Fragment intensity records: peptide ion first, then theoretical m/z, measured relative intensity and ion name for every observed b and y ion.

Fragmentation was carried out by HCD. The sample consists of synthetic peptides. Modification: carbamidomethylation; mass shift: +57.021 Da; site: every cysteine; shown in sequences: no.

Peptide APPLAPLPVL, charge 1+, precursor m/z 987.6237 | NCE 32
169.097 16 b2
231.170 2 y2
266.150 14 b3
328.223 100 y3
379.234 67 b4
441.307 6 y4
450.271 90 b5
538.360 41 y5
547.324 14 b6
609.397 11 y6
660.408 43 b7
757.461 2 b8
819.534 5 y8
856.529 7 b9
916.587 15 y9

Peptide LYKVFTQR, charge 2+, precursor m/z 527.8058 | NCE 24
175.119 11 y1
277.155 17 b2
303.178 2 y2
389.732 100 y6^2+
404.225 10 y3
405.250 8 b3
471.264 39 y7^2+
504.318 25 b4
551.294 57 y4
650.362 72 y5
752.434 1 b6
778.457 51 y6
880.493 3 b7
941.520 4 y7

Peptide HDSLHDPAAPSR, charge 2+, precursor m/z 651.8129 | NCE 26
253.093 27 b2
340.125 4 b3
359.204 8 y3
453.209 10 b4
521.241 100 b10^2+
525.770 8 y10^2+
583.283 13 y11^2+
590.268 10 b5
598.331 73 y6
705.295 57 b6
713.358 10 y7
850.417 14 y8
944.422 14 b9
1041.475 4 b10
1050.533 19 y10
1165.560 3 y11

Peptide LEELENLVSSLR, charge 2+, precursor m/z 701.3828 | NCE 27
175.119 10 y1
243.134 100 b2
288.203 6 y2
372.177 76 b3
375.235 20 y3
462.267 85 y4
485.261 17 b4
515.798 2 y9^2+
561.336 78 y5
580.320 7 y10^2+
614.303 8 b5
644.841 4 y11^2+
674.420 29 y6
728.346 8 b6
788.462 71 y7
841.430 11 b7
917.505 85 y8
940.499 5 b8
1027.531 1 b9
1030.589 49 y9
1159.632 65 y10
1288.674 6 y11

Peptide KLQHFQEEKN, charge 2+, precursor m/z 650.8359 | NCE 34
133.061 100 y1
242.186 13 b2
261.156 36 y2
370.245 13 b3
390.198 15 y3
391.719 5 b6^2+
456.240 10 b7^2+
507.304 28 b4
520.762 13 b8^2+
584.809 28 b9^2+
586.788 8 y9^2+
647.299 8 y5
654.372 23 b5
782.431 21 b6
794.368 13 y6
911.473 31 b7
931.427 21 y7
1040.516 44 b8

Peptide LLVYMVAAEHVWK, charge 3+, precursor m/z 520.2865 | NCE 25
147.113 4 y1
227.175 44 b2
326.244 6 b3
333.192 7 y2
385.203 2 y6^2+
420.722 2 y7^2+
432.261 3 y3
470.256 11 y8^2+
535.776 25 y9^2+
569.319 4 y4
617.308 49 y10^2+
666.842 100 y11^2+
698.362 5 y5
723.384 18 y12^2+
769.399 15 y6
840.436 33 y7
939.505 21 y8
1070.545 16 y9
1233.609 4 y10

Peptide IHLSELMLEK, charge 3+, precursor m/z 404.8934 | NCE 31
147.113 57 y1
195.123 3 y3^2+
251.150 100 b2
260.644 7 y4^2+
276.155 54 y2
364.234 63 b3
389.239 95 y3
451.266 21 b4
520.280 97 y4
550.294 2 y9^2+
580.309 77 b5
633.364 12 y5
693.393 35 b6

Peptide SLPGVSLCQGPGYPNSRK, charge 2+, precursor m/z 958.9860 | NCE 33
201.123 3 b2
303.214 1 y2
355.198 4 b4
390.246 3 y3
454.266 5 b5
504.289 2 y4
601.342 32 y5
632.299 2 y11^2+
688.841 1 y12^2+
732.357 8 y13^2+
764.405 3 y6
781.891 3 y14^2+
810.402 4 y15^2+
821.426 1 y7
858.928 100 y16^2+
915.470 3 y17^2+
918.479 15 y8
975.501 22 y9
1103.559 10 y10
1263.590 17 y11
1376.674 5 y12
1463.706 14 y13
1619.796 2 y15
1716.849 3 y16